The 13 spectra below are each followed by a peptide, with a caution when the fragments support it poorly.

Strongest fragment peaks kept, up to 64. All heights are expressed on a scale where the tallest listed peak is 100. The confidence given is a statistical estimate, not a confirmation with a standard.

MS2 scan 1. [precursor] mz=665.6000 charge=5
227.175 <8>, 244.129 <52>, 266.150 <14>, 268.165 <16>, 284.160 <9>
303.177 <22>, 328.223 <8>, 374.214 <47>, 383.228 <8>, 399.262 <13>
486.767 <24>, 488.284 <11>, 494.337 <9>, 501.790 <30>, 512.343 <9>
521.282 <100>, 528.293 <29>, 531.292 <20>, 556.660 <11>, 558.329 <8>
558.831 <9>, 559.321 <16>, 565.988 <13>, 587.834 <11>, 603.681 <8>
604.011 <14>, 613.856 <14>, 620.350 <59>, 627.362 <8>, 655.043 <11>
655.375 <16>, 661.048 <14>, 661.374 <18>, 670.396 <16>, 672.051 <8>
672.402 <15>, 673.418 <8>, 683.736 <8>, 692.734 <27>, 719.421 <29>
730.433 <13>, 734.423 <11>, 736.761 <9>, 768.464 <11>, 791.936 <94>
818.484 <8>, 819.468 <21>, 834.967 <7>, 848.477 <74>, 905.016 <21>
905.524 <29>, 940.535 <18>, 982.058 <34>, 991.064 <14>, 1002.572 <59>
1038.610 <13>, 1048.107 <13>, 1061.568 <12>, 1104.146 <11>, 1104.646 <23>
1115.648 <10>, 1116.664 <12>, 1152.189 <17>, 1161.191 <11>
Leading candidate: [+304.2054]-LK[+304.2054]NM[+15.9949]DLQDIIATLILPSVVVFAAGR with an M+2 precursor
Match confidence: 99%
Other contenders: nothing close
Assigned peaks: 303.177: y3, 374.214: y4, 521.282: y5, 620.350: y6, 719.421: y7, 818.484: y8, 905.524: y9, 1002.572: y10, 501.790: y10++, 1115.648: y11, 558.329: y11++, 613.856: b5++, 670.396: b6++, 734.423: b7++, 791.936: b8++, 848.477: b9++, 905.016: b10++, 940.535: b11++, 991.064: b12++, 1104.146: b14++, 982.058: b12-H2O++, 1038.610: b13-H2O++, 1152.189: b15-NH3++, 227.175: internal II, 266.150: internal PSV-H2O, 284.160: internal PSV, 328.223: internal TLI, 383.228: internal PSVV, 399.262: internal IIAT, 558.831: y11++ isotope, 1104.646: b14++ isotope

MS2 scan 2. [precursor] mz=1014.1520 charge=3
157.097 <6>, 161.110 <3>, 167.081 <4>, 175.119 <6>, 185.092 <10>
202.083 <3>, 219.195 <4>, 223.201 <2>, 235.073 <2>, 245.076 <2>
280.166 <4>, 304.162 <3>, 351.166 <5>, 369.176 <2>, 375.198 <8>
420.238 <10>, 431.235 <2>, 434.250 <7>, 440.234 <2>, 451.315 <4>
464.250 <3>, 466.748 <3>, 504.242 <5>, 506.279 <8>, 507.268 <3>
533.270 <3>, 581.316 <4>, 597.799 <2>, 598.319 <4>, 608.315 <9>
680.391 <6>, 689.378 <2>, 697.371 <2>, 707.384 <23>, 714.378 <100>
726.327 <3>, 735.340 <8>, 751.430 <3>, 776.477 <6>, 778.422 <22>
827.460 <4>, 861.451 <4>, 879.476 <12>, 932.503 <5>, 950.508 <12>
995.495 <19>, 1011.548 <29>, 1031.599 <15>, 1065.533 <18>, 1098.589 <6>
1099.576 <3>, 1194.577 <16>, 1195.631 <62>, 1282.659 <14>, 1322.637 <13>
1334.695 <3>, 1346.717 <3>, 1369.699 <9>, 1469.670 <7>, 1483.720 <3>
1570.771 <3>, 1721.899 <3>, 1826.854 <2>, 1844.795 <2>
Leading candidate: [+304.2054]-DSTVATADEQM[+15.9949]SNSSPSPSIPIEAER with an M+1 precursor
Match confidence: 99%
Other contenders: nothing close
Assigned peaks: 175.119: y1, 304.162: y2, 375.198: y3, 504.242: y4, 714.378: y6, 827.460: y7, 1011.548: y9, 506.279: y9++, 1098.589: y10, 1195.631: y11, 598.319: y11++, 1282.659: y12, 1369.699: y13, 1483.720: y14, 1570.771: y15, 420.238: b1, 507.268: b2, 608.315: b3, 707.384: b4, 778.422: b5, 879.476: b6, 950.508: b7, 1065.533: b8, 1194.577: b9, 1322.637: b10, 1469.670: b11, 1844.795: b15, 689.378: b4-H2O, 861.451: b6-H2O, 932.503: b7-H2O, 157.097: internal SP-CO, 167.081: internal SP-H2O, 185.092: internal SP, 202.083: internal SN, 235.073: internal M[+15.9949]S, 245.076: internal DE, 369.176: internal SPSP

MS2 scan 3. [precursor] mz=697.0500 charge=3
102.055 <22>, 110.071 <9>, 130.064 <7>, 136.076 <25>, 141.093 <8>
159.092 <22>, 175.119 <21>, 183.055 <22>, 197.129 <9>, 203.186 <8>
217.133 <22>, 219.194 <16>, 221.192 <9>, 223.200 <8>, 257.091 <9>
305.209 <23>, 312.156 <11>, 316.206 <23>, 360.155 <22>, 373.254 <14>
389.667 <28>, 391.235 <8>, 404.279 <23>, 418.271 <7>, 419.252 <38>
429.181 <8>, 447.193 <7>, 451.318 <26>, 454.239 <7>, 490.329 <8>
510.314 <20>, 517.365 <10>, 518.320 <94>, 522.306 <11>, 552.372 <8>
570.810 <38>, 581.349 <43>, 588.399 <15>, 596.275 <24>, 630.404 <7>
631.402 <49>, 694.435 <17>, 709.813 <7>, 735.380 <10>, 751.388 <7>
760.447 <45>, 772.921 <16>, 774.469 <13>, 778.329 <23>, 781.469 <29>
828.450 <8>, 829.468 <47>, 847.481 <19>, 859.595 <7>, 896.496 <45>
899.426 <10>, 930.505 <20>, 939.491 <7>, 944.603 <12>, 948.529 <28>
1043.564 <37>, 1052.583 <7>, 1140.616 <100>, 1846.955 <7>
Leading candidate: [+304.2054]-NVLESTPFDSIAHVVR with an M+1 precursor
Match confidence: 99%
Other contenders: nothing close
Assigned peaks: 175.119: y1, 373.254: y3, 510.314: y4, 581.349: y5, 694.435: y6, 781.469: y7, 391.235: y7++, 896.496: y8, 1043.564: y9, 1140.616: y10, 570.810: y10++, 419.252: b1, 518.320: b2, 631.402: b3, 760.447: b4, 847.481: b5, 948.529: b6, 829.468: b5-H2O, 930.505: b6-H2O, 490.329: a2, 360.155: internal PFD, 102.055: Imm-E, 110.071: Imm-H

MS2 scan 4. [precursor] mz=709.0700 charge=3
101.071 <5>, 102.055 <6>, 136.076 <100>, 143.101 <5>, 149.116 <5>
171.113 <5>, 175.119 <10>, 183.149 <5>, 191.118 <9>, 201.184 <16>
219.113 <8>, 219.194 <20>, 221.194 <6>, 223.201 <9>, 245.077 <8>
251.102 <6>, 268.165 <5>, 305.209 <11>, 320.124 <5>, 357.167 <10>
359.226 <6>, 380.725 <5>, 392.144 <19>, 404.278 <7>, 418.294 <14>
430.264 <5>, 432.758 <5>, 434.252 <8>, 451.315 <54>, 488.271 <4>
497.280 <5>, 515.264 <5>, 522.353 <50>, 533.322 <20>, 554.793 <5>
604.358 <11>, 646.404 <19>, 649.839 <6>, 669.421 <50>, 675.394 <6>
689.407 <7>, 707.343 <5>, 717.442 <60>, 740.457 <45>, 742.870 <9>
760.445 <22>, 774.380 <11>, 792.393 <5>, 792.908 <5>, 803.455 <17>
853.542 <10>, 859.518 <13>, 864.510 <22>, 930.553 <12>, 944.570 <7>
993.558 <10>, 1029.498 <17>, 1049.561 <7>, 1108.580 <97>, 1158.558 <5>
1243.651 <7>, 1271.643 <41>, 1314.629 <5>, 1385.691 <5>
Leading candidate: [+304.2054]-LDLAFEDYLAFAK[+304.2054] with an M+1 precursor
Match confidence: 99%
Other contenders: nothing close
Assigned peaks: 451.315: y1, 522.353: y2, 669.421: y3, 740.457: y4, 853.542: y5, 418.294: b1, 533.322: b2, 646.404: b3, 717.442: b4, 864.510: b5, 993.558: b6, 1108.580: b7, 1271.643: b8, 1243.651: y8-NH3, 191.118: internal AF-CO, 219.113: internal AF, 245.077: internal ED, 392.144: internal FED, 102.055: Imm-E, 136.076: Imm-Y, 305.209: cleaved tag

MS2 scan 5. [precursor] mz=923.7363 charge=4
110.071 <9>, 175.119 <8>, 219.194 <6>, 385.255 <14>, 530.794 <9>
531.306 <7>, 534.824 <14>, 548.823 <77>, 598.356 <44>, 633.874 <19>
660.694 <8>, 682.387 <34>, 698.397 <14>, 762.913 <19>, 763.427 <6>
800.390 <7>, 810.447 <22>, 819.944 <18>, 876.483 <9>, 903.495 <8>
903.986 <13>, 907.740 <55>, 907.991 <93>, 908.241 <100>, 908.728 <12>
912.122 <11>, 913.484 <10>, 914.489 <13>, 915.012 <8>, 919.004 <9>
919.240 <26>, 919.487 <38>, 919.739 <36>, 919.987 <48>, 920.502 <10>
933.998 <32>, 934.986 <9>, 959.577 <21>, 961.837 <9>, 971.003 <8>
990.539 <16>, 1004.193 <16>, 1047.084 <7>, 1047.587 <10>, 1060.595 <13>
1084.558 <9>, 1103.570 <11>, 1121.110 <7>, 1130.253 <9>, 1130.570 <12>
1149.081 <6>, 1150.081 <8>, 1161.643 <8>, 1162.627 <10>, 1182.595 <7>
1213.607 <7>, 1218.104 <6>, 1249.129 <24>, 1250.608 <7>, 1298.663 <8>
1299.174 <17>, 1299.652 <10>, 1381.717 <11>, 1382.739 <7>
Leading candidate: [+304.2054]-TLLQAGAHVAEENIDILM[+15.9949]AGYTHLQPAQ[+0.9840]PIR
Match confidence: 95%
Other contenders: nothing close
Assigned peaks: 175.119: y1, 385.255: y3, 682.387: y6, 810.447: y7, 1060.595: y9, 530.794: y9++, 1161.643: y10, 1381.717: y12, 800.390: y14++, 913.484: y16++, 971.003: y17++, 1084.558: y19++, 1149.081: y20++, 1213.607: y21++, 1249.129: y22++, 1298.663: y23++, 959.577: b7, 548.823: b8++, 598.356: b9++, 633.874: b10++, 698.397: b11++, 762.913: b12++, 819.944: b13++, 876.483: b14++, 933.998: b15++, 990.539: b16++, 1047.084: b17++, 1004.193: b25+++, 907.740: p-CH4SO++++, 919.240: p-H2O++++, 919.487: p-NH3++++, 110.071: Imm-H, 907.991: p-CH4SO++++ isotope, 908.241: p-CH4SO++++ 2nd isotope, 919.739: p-NH3++++ isotope, 919.987: p-NH3++++ 2nd isotope, 1047.587: b17++ isotope, 1299.174: y23++ isotope

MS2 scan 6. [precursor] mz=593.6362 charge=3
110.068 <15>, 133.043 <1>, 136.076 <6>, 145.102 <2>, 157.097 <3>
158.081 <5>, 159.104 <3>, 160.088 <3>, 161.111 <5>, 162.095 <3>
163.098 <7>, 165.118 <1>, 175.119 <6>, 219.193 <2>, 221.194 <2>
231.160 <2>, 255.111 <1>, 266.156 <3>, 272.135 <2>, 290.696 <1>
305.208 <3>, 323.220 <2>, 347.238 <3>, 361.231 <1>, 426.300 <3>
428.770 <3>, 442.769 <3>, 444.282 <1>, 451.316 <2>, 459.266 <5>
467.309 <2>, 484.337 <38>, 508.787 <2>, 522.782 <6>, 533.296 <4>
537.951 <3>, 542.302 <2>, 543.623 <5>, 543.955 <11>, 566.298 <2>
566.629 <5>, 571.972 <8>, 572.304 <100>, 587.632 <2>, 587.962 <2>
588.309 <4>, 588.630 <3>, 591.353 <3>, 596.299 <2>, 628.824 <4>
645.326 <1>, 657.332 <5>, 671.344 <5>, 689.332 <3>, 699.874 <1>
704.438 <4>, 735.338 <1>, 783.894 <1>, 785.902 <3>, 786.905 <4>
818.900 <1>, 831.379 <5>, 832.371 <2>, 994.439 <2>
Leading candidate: [+304.2054]-RFLYC[+57.0215]M[+15.9949]EGINR
Match confidence: 90%
Other contenders: nothing close
Assigned peaks: 175.119: y1, 459.266: y4, 588.309: y5, 735.338: y6, 231.160: b1++, 442.769: b4++, 522.782: b5++, 596.299: b6++, 689.332: b8++, 272.135: y2-NH3, 671.344: y6-CH4SO, 831.379: y7-CH4SO, 994.439: y8-CH4SO, 591.353: b2-NH3, 704.438: b3-NH3, 572.304: p-CH4SO+++, 587.632: p-H2O+++, 587.962: p-NH3+++, 133.043: Imm-C(cam), 136.076: Imm-Y

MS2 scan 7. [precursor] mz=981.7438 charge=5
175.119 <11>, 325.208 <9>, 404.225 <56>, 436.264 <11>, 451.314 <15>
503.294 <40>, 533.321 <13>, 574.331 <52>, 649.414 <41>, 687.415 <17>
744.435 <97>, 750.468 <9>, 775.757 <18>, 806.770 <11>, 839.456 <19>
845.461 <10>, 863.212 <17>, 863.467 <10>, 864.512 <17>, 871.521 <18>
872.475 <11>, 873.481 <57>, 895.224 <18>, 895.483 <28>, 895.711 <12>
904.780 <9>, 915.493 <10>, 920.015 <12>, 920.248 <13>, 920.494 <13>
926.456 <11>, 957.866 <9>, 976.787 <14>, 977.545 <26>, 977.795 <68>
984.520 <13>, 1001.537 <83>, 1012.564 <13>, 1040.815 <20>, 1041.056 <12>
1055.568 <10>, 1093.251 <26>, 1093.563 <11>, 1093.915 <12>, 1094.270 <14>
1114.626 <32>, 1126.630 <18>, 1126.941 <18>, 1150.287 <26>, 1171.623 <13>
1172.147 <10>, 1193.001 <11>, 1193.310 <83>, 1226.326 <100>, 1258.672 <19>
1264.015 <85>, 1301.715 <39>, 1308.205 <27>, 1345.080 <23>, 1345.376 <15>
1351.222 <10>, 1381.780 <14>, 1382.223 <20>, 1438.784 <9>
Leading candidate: [+304.2054]-DIPLQPGVNETRPFATLSTPK[+304.2054]YEDVAEVLIQEGLAVTQR with an M+1 precursor
Match confidence: 85%
Other contenders: [+304.2054]-DIPLQPGVN[+0.9840]ETRPFATLSTPK[+304.2054]YEDVAEVLIQEGLAVTQR - 10%
Assigned peaks, assuming the first: 175.119: y1, 404.225: y3, 503.294: y4, 574.331: y5, 687.415: y6, 744.435: y7, 873.481: y8, 1001.537: y9, 1114.626: y10, 1012.564: y25+++, 1093.915: y27+++, 1345.080: y34+++, 533.321: b2, 871.521: b5, 1171.623: b19++, 957.866: b21+++, 1126.630: b25+++, 1150.287: b26+++, 1193.310: b27+++, 1226.326: b28+++, 1264.015: b29+++, 1301.715: b30+++, 984.520: y9-NH3, 1438.784: y13-NH3

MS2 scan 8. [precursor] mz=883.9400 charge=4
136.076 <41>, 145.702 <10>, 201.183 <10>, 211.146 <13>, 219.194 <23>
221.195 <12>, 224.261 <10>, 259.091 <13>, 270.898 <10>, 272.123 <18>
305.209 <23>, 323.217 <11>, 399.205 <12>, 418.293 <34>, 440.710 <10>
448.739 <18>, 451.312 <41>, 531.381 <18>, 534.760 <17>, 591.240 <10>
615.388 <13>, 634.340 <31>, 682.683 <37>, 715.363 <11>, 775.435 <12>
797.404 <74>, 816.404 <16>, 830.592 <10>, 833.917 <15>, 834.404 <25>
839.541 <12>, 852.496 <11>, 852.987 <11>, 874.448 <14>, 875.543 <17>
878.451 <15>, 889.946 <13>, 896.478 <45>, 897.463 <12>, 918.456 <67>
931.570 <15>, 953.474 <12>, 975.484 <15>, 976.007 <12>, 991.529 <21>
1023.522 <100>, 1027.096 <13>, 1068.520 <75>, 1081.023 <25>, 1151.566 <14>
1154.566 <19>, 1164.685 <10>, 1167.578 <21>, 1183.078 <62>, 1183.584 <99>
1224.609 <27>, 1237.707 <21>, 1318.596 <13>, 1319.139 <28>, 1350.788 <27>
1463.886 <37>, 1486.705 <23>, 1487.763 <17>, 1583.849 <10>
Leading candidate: [+304.2054]-NTGGYVGDVGFDPLGFSDNFDM[+15.9949]K[+304.2054]WLR with an M+1 precursor
Match confidence: 80%
Other contenders: [+304.2054]-NTGGYVGDVGFDPLGFSDNFDMK[+304.2054]W[+15.9949]LR with an M+1 precursor - 10%
Assigned peaks, assuming the first: 816.404: y10++, 889.946: y11++, 918.456: y12++, 1023.522: y14++, 682.683: y14+++, 1081.023: y15++, 1154.566: y16++, 1183.078: y17++, 634.340: b4, 797.404: b5, 896.478: b6, 1068.520: b8, 1167.578: b9, 1224.609: b10, 1486.705: b12, 878.451: b6-H2O, 272.123: internal VGD, 136.076: Imm-Y, 305.209: cleaved tag, 1183.584: y17++ isotope

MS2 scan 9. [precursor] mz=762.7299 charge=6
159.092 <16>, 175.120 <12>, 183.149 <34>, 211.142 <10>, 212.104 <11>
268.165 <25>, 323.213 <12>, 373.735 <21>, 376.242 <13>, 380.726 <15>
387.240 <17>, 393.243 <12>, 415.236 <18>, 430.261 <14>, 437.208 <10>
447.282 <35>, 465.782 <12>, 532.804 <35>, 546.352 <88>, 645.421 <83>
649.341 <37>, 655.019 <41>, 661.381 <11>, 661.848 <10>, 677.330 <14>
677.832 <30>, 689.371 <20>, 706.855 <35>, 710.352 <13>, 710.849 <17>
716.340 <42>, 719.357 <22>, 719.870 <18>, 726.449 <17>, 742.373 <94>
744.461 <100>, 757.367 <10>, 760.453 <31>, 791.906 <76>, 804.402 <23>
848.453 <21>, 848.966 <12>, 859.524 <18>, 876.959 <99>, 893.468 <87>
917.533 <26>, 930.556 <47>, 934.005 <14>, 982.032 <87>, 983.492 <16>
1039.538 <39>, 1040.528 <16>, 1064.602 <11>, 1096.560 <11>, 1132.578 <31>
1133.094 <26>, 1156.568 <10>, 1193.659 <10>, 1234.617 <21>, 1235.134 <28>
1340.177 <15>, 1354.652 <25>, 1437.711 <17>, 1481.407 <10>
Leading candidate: [+304.2054]-AAVVTGNFEEDIGATLPLGFWDPLGLVADGNQEK[+304.2054]FDR with an M+1 precursor
Match confidence: 99%
Other contenders: nothing close
Assigned peaks: 175.120: y1, 437.208: y3, 649.341: y8++, 706.855: y9++, 742.373: y10++, 791.906: y11++, 848.453: y12++, 876.959: y13++, 982.032: y15++, 655.019: y15+++, 1039.538: y16++, 1132.578: y17++, 804.402: y18+++, 1234.617: y19++, 893.468: y21+++, 447.282: b2, 546.352: b3, 645.421: b4, 917.533: b7, 1064.602: b8, 1193.659: b9, 1437.711: b11, 183.149: internal LP-CO, 211.142: internal LP, 268.165: internal PLG, 716.340: internal PLGFWD, 159.092: Imm-W

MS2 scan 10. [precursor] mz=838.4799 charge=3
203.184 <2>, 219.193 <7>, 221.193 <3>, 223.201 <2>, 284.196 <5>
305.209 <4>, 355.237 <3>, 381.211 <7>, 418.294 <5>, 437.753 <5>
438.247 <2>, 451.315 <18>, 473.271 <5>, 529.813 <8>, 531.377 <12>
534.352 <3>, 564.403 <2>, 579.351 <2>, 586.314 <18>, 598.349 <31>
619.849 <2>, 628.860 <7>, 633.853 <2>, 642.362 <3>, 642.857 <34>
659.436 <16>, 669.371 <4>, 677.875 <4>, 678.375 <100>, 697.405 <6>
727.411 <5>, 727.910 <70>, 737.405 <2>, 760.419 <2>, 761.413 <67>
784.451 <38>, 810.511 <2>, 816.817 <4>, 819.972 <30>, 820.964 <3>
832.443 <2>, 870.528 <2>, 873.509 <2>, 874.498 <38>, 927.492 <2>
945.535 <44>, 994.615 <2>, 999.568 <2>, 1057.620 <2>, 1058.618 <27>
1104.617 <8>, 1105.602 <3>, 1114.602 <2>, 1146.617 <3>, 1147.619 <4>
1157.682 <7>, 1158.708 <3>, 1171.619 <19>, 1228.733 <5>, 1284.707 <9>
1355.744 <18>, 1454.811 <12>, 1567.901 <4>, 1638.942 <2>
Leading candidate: [+304.2054]-LIQPNEDGLAVLALYM[+15.9949]K[+304.2054] with an M+1 precursor
Match confidence: 99%
Other contenders: nothing close
Assigned peaks: 451.315: y1, 598.349: y2, 761.413: y3, 381.211: y3++, 874.498: y4, 437.753: y4++, 945.535: y5, 473.271: y5++, 1058.618: y6, 529.813: y6++, 1157.682: y7, 579.351: y7++, 1228.733: y8, 927.492: y14++, 418.294: b1, 531.377: b2, 659.436: b3, 870.528: b5, 999.568: b6, 1114.602: b7, 1171.619: b8, 1284.707: b9, 1355.744: b10, 1454.811: b11, 1567.901: b12, 1638.942: b13, 534.352: y2-CH4SO, 994.615: y6-CH4SO, 816.817: p-CH4SO+++, 284.196: internal LAV, 305.209: cleaved tag

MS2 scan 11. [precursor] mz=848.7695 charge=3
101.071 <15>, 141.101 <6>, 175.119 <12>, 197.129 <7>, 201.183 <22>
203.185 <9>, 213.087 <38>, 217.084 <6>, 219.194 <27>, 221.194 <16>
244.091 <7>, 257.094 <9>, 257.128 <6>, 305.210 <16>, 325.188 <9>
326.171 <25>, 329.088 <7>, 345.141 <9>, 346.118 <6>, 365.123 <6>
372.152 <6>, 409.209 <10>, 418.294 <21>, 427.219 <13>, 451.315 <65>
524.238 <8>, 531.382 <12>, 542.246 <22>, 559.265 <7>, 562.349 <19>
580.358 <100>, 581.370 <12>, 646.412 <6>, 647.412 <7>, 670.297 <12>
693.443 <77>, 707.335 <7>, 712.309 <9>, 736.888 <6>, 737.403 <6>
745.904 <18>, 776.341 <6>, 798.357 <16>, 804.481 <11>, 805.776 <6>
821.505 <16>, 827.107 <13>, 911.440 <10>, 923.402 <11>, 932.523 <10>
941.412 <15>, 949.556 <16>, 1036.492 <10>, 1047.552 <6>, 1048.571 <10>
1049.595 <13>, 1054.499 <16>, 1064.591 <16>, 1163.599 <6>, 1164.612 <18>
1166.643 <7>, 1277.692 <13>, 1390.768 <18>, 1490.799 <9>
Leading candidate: LTQGC[+57.0215]FSFLPDLTDQQIEK[+304.2054]
Match confidence: 90%
Other contenders: nothing close
Assigned peaks: 451.315: y1, 580.358: y2, 693.443: y3, 821.505: y4, 949.556: y5, 1064.591: y6, 1490.799: y10, 745.904: y10++, 941.412: b8, 1054.499: b9, 562.349: y2-H2O, 804.481: y4-NH3, 932.523: y5-NH3, 1047.552: y6-NH3, 736.888: y10-H2O++, 737.403: y10-NH3++, 197.129: b2-H2O, 325.188: b3-H2O, 326.171: b3-NH3, 542.246: b5-H2O, 776.341: b7-H2O, 923.402: b8-H2O, 1036.492: b9-H2O, 213.087: internal PD, 244.091: internal DQ, 345.141: internal TDQ, 346.118: internal QGC[+57.0215], 372.152: internal DQQ, 427.219: internal PDLT, 101.071: Imm-Q, 305.210: cleaved tag

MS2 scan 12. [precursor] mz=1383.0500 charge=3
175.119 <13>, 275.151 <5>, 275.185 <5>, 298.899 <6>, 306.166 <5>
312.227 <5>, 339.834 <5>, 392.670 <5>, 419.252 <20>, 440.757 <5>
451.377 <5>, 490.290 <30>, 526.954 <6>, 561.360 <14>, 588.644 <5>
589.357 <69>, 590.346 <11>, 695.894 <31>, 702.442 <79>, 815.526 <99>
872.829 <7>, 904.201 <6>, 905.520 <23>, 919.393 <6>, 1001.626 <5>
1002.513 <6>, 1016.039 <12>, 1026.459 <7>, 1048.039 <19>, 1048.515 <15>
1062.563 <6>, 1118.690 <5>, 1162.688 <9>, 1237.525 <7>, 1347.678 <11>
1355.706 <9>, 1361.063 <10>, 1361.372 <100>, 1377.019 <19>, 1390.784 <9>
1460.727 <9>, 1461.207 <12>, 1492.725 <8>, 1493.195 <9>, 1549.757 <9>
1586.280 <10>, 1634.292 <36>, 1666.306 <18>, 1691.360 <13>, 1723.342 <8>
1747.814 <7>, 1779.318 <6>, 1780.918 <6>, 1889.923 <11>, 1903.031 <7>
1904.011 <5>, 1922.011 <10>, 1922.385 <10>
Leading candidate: [+304.2054]-NAVILPHLGASTEEAEDAAASM[+15.9949]AADTIRDFLQTGAIR with an M+1 precursor
Match confidence: 90%
Other contenders: nothing close
Assigned peaks: 175.119: y1, 905.520: y8, 1390.784: y12, 695.894: y12++, 1048.039: y20++, 1492.725: y29++, 1666.306: y32++, 419.252: b1, 490.290: b2, 589.357: b3, 702.442: b4, 815.526: b5, 1016.039: y20-CH4SO++, 1634.292: y32-CH4SO++, 561.360: a3, 1361.372: p-CH4SO+++, 1377.019: p-NH3+++

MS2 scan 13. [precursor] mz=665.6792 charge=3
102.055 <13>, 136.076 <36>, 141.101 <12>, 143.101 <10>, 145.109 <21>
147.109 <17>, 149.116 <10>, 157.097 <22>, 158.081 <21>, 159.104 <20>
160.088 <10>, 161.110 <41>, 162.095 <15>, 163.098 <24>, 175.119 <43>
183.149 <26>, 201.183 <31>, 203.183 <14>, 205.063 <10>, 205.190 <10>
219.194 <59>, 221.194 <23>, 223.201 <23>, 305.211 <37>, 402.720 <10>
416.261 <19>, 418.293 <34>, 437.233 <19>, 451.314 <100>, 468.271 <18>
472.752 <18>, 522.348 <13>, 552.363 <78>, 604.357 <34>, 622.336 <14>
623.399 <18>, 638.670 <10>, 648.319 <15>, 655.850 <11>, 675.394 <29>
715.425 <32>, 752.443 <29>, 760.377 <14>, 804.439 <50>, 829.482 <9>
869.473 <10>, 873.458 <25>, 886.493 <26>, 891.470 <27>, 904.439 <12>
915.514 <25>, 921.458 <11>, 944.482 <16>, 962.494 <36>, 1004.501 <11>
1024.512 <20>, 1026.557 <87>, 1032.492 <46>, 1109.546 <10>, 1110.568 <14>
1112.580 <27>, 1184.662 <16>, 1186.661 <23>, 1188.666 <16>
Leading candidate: [+304.2054]-LGQ[+0.9840]AESAM[+15.9949]GNYTK[+304.2054]
Match confidence: 98%
Other contenders: nothing close
Assigned peaks: 451.314: y1, 552.363: y2, 715.425: y3, 829.482: y4, 886.493: y5, 418.293: b1, 604.357: b3, 675.394: b4, 804.439: b5, 891.470: b6, 962.494: b7, 1109.546: b8, 869.473: y5-NH3, 873.458: b6-H2O, 944.482: b7-H2O, 102.055: Imm-E, 136.076: Imm-Y, 305.211: cleaved tag

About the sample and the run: Material from Phaeodactylum tricornutum was analysed. The diatom Phaeodactylum tricornutum was grown under varying iron levels over a diel cycle, or under short-term nitrogen changes with different nitrogen sources. The proteome and phosphoproteome were profiled with iTRAQ labelling to find phosphorylation changes tied to nutrient status. Digestion protease: trypsin. MS/MS acquired on LTQ Orbitrap Velos.